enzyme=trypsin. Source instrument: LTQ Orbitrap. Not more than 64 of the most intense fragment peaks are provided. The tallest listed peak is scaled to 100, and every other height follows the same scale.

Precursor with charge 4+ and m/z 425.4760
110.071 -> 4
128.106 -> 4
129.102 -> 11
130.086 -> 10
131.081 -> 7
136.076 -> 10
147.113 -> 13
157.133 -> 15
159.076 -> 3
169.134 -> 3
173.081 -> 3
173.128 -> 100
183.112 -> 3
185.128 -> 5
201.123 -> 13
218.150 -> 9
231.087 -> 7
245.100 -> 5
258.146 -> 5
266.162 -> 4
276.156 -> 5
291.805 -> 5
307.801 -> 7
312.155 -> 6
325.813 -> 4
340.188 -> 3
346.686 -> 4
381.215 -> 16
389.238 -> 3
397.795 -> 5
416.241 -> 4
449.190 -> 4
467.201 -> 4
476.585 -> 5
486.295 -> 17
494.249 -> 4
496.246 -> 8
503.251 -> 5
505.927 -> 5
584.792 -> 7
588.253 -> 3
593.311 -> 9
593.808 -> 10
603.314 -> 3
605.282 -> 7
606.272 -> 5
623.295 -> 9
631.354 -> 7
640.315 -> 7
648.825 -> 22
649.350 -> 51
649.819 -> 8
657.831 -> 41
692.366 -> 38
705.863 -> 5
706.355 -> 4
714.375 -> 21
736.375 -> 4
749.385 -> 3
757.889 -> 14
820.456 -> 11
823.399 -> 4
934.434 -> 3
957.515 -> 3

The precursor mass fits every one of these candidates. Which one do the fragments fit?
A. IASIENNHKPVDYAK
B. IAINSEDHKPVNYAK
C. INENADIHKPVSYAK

The answer is A, IASIENNHKPVDYAK. Matched fragment ions of the b and y series: 14 for A, 5 for B and 4 for C.

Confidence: 0.99
Fragment ions:
  657.831 y11++
  692.366 y6+
  648.825 y11-H2O++
  714.375 y12++
  381.215 y3+
  157.133 a2+
  757.889 y13++
  201.123 y2-NH3+
  147.113 y1+
  129.102 y1-H2O+
  820.456 y7+
  130.086 y1-NH3+
  593.808 b11-NH3++
  136.076 imm Y
  593.311 y10++
  218.150 y2+
  496.246 y4+
  131.081 int. AS-CO
  584.792 y10-NH3++
  312.155 int. PVD
  185.128 b2+
  476.585 y12+++
  705.863 y12-NH3++
  110.071 imm H
  346.686 y6++
  494.249 int. NNHK
  266.162 int. HK
  957.515 y8+
  159.076 int. AS
  749.385 y13-NH3++